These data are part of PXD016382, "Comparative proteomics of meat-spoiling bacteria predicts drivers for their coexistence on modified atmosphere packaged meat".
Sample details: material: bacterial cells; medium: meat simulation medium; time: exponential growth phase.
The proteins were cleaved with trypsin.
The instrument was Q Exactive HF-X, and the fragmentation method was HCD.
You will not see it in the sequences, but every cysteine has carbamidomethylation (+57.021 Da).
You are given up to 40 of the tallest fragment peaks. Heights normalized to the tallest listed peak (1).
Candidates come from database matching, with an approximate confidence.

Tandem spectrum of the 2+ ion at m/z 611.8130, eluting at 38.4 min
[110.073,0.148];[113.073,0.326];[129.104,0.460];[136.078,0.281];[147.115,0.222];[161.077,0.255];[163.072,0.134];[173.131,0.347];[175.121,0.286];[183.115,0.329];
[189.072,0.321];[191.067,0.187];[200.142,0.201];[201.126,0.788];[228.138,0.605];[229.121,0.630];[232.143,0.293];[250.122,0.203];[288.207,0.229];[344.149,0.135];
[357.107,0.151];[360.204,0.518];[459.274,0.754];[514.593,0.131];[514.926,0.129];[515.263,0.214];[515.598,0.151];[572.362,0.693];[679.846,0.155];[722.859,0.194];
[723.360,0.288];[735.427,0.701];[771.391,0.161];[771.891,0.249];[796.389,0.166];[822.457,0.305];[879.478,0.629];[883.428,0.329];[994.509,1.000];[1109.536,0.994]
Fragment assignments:
  175.121 y1+ +R
  232.143 y2+ +G
  360.204 y3+ +Q
  459.274 y4+ +V
  572.362 y5+ +L
  735.427 y6+ +Y
  822.457 y7+ +S
  879.478 y8+ +G
  994.509 y9+ +D
  1109.536 y10+ +D
  229.121 b2+ +ID
  344.149 b3+ +D
  201.126 a2+
  200.142 int VQ-CO
  228.138 int VQ
  136.078 immonium Y
Sequence: IDDGSYLVQGR [99%]
Monoisotopic mass: 1221.5990 Da
Error: +10.2 ppm
Explained intensity: 62%
Bond coverage: 10 of 10
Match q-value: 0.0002
Neutral mass: 1221.611 Da
Order not fixed by the main ion series: none